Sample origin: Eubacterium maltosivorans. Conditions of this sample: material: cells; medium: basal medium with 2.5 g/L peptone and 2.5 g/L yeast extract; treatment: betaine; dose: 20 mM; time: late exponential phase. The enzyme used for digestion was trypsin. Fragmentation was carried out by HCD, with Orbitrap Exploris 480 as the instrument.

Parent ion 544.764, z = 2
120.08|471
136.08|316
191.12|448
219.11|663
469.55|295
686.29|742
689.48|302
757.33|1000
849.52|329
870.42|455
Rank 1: AFLASCYASR
Confidence: 90%
PTMs: none | Molecular formula: C48H73N13O14S | Matched intensity: 82% | Bonds covered: 3 of 9 | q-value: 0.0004 | Protein: Propanediol dehydratase large subunit PduC (pduC, A0A4P9C890) | Organism: Eubacterium maltosivorans
Fragment ions:
Imm-F	120.08
Imm-Y	136.08
a2	191.12
b2	219.11
y6	686.29
y7	757.33
y8	870.42